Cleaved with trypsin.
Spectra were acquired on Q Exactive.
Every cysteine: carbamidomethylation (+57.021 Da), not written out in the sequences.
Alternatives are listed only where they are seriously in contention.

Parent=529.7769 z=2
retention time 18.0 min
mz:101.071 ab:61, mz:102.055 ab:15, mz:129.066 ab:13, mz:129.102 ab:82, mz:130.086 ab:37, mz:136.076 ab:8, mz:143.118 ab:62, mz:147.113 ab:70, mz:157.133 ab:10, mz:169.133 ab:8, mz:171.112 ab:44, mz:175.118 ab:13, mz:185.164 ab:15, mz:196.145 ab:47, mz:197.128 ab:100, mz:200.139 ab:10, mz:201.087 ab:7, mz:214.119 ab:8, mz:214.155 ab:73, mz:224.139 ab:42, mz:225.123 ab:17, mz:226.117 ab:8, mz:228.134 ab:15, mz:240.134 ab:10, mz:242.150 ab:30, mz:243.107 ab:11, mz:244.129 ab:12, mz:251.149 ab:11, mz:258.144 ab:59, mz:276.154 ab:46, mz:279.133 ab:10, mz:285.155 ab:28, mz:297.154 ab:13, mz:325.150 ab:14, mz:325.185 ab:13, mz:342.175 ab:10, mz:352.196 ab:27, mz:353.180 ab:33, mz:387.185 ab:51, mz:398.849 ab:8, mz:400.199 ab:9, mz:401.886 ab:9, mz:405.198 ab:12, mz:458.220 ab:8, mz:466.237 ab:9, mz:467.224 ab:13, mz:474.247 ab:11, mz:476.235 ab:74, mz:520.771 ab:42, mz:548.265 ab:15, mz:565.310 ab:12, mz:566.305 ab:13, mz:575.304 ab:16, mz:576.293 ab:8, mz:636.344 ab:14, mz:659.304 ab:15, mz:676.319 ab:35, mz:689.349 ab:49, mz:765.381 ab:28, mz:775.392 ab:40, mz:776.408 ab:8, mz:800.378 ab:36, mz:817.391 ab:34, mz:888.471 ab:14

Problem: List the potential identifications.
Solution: QLQNVAEEK
Match confidence: very high, 99%

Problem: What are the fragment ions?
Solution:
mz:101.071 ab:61 a1, mz:102.055 ab:15 Imm-E, mz:129.066 ab:13 unknown, mz:129.102 ab:82 y1-H2O, mz:130.086 ab:37 y1-NH3, mz:136.076 ab:8 unknown, mz:143.118 ab:62 internal VA-CO, mz:147.113 ab:70 y1, mz:157.133 ab:10 unknown, mz:169.133 ab:8 unknown, mz:171.112 ab:44 internal VA, mz:175.118 ab:13 unknown, mz:185.164 ab:15 unknown, mz:196.145 ab:47 unknown, mz:197.128 ab:100 unknown, mz:200.139 ab:10 unknown, mz:201.087 ab:7 internal AE, mz:214.119 ab:8 internal NV, mz:214.155 ab:73 a2, mz:224.139 ab:42 b2-H2O, mz:225.123 ab:17 b2-NH3, mz:226.117 ab:8 unknown, mz:228.134 ab:15 unknown, mz:240.134 ab:10 unknown, mz:242.150 ab:30 b2, mz:243.107 ab:11 internal QN, mz:244.129 ab:12 unknown, mz:251.149 ab:11 unknown, mz:258.144 ab:59 y2-H2O, mz:276.154 ab:46 y2, mz:279.133 ab:10 unknown, mz:285.155 ab:28 internal NVA, mz:297.154 ab:13 unknown, mz:325.150 ab:14 unknown, mz:325.185 ab:13 unknown, mz:342.175 ab:10 internal QNV, mz:352.196 ab:27 b3-H2O, mz:353.180 ab:33 b3-NH3, mz:387.185 ab:51 y3-H2O, mz:398.849 ab:8 unknown, mz:400.199 ab:9 y7-H2O 2+, mz:401.886 ab:9 unknown, mz:405.198 ab:12 y3, mz:458.220 ab:8 y4-H2O, mz:466.237 ab:9 b4-H2O, mz:467.224 ab:13 b4-NH3, mz:474.247 ab:11 unknown, mz:476.235 ab:74 y4, mz:520.771 ab:42 prec-H2O 2+, mz:548.265 ab:15 unknown, mz:565.310 ab:12 b5-H2O, mz:566.305 ab:13 unknown, mz:575.304 ab:16 y5, mz:576.293 ab:8 unknown, mz:636.344 ab:14 b6-H2O, mz:659.304 ab:15 unknown, mz:676.319 ab:35 unknown, mz:689.349 ab:49 y6, mz:765.381 ab:28 unknown, mz:775.392 ab:40 unknown, mz:776.408 ab:8 unknown, mz:800.378 ab:36 y7-NH3, mz:817.391 ab:34 unknown, mz:888.471 ab:14 unknown

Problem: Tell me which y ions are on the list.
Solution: y1, y2, y3, y4, y5 and y6.